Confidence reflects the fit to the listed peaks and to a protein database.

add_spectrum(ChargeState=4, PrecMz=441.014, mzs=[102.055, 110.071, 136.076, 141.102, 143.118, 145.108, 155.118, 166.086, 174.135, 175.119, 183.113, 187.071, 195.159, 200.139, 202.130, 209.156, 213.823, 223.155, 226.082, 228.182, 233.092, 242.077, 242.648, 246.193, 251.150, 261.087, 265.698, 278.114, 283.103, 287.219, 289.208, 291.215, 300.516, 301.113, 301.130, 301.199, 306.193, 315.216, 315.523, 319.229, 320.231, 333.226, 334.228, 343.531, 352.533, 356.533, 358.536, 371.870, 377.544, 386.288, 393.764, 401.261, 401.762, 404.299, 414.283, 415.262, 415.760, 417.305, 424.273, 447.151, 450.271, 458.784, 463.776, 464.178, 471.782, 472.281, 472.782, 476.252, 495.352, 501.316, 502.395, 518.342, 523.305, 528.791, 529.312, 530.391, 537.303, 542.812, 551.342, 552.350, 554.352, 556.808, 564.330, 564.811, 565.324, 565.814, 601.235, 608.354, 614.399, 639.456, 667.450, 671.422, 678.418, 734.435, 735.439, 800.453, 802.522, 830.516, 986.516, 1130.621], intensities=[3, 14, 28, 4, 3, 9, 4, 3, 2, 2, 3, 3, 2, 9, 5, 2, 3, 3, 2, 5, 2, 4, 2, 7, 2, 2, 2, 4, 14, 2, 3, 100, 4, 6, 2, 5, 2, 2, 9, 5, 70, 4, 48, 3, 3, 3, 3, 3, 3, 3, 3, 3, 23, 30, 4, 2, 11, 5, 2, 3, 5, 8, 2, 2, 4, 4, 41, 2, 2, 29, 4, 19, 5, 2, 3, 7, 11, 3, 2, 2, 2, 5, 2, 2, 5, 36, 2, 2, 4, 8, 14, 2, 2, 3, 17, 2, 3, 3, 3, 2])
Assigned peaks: [(291.215, "y1 +K[iTRAQ4plex]"), (404.299, "y2 +I"), (518.342, "y3 +N"), (417.305, "b1 +[iTRAQ4plex]-K[iTRAQ4plex]"), (209.156, "b1(2+)"), (530.391, "b2 +L"), (265.698, "b2(2+)"), (667.450, "b3 +H"), (334.228, "b3(2+)"), (223.155, "b3(3+)"), (830.516, "b4 +Y"), (415.760, "b4(2+)"), (472.782, "b5(2+) +N"), (315.523, "b5(3+)"), (537.303, "b6(2+) +E"), (358.536, "b6(3+)"), (1130.621, "b7 +G"), (565.814, "b7(2+)"), (377.544, "b7(3+)"), (386.288, "y2-H2O"), (501.316, "y3-NH3"), (614.399, "y4-NH3"), (671.422, "y5-NH3"), (463.776, "b5-H2O(2+)"), (528.791, "b6-NH3(2+)"), (556.808, "b7-H2O(2+)"), (502.395, "a2"), (639.456, "a3"), (802.522, "a4"), (187.071, "internal EG"), (251.150, "internal LH"), (278.114, "internal YN"), (283.103, "internal NEG-H2O"), (301.113, "internal NEG"), (301.130, "internal HY"), (464.178, "internal YNEG"), (102.055, "immonium E"), (110.071, "immonium H"), (136.076, "immonium Y"), (145.108, "tag ion")]
Match: [iTRAQ4plex]-K[iTRAQ4plex]LHYNEGLNIK[iTRAQ4plex] 0.99
Formula: C72[13C]9H133N20[15N]3O20
Cleavages seen: 10 of 10
Neutral mass: 1760.027 Da
Order not fixed by the main ion series: none

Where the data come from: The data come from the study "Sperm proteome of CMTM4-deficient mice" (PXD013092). Biological source: Mus musculus. The sample was digested using trypsin. Data were collected on Q Exactive.